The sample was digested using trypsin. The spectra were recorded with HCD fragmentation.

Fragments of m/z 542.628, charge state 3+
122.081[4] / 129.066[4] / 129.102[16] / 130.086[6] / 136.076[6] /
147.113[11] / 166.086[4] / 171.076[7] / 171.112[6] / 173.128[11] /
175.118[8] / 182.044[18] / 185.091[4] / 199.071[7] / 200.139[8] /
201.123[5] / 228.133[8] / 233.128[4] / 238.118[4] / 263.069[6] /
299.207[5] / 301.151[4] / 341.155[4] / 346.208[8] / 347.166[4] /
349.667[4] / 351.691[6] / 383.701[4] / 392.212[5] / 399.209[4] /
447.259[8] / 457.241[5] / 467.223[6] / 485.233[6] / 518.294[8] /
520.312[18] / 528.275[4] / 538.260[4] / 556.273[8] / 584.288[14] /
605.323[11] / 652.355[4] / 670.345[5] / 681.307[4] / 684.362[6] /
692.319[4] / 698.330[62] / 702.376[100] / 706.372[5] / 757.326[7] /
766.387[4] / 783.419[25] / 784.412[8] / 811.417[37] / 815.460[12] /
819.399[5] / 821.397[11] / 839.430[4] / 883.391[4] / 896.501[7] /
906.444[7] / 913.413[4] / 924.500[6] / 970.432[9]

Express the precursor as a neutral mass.
Evaluating 3 × (m/z − 1.00728) gives 1624.862 Da.

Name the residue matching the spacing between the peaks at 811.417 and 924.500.
The gap equals 113.083 and corresponds to leucine or isoleucine (L/I), which has a residue mass of 113.084.

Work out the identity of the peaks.
y1	147.11
y4	346.21
y5	447.26
y6	518.29
y7	605.32
y8	702.38
y8++	351.69
y9	815.46
b5	399.21
b7	584.29
b8	698.33
b8++	349.67
b9	811.42
b10	924.50
y1-H2O	129.10
y1-NH3	130.09
y2-H2O	200.14
y2-NH3	201.12
y8-H2O	684.36
b8-NH3	681.31
b8-NH3++	341.16
a9	783.42
a10	896.50
int GA	129.07
int PS	185.09
int NI	228.13
int ATGA	301.15
int PSATGA	485.23

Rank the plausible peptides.
GGRGAGQNIIPSATGAAK, probability 99%